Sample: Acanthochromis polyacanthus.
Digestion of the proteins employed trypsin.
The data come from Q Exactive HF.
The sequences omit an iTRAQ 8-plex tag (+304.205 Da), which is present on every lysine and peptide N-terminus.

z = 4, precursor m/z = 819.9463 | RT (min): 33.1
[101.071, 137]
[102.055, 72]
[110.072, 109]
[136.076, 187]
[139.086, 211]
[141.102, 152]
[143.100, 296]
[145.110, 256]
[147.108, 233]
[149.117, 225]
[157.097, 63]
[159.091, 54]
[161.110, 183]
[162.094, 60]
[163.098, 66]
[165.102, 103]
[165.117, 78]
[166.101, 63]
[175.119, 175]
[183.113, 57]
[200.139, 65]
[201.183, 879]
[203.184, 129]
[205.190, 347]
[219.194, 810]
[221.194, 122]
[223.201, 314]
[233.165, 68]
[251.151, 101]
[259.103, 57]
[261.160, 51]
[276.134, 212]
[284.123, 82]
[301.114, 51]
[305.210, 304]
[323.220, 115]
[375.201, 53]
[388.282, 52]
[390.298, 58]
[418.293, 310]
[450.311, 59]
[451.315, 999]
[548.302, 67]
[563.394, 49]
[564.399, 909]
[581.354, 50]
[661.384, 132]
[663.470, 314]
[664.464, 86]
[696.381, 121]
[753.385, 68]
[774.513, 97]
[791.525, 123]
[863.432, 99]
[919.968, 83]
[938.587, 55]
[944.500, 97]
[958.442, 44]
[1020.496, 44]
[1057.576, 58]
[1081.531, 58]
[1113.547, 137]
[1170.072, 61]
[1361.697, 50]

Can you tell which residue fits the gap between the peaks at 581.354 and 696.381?
The distance between the peaks is 115.027, which fits the residue mass of aspartate (D), 115.027.

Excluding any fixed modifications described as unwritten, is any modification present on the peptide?
Yes; oxidation on M4.

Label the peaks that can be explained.
| m/z | ion |
|---|---|
| 451.32 | y1 |
| 564.40 | y2 |
| 663.47 | y3 |
| 791.53 | y4 |
| 938.59 | y5 |
| 418.29 | b1 |
| 581.35 | b2 |
| 696.38 | b3 |
| 958.44 | b5 |
| 753.39 | b7 2+ |
| 863.43 | b9 2+ |
| 919.97 | b10 2+ |
| 1020.50 | b12 2+ |
| 1113.55 | b14 2+ |
| 1170.07 | b15 2+ |
| 390.30 | a1 |
| 259.10 | int(SNG) |
| 301.11 | int(NGE) |
| 375.20 | int(FQV) |
| 101.07 | imm. Q |
| 102.06 | imm. E |
| 136.08 | imm. Y |
| 305.21 | tag ion |

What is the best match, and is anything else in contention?
IYDM(+15.99)DKDGYISNGELFQVLK [almost certain, 99%]

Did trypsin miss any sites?
Total missed: 1 (after K6).

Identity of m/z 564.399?
For m/z 564.399, the assignment is y2: the last 2 residues (LK), charge 1+.

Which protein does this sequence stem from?
Protein phosphatase 3, regulatory subunit B, alpha a (PPP3R1, A0A3Q1EJ90), residues 98 to 117.

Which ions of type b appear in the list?
b1, b2, b3, b5, b7, b9, b10, b12, b14 and b15.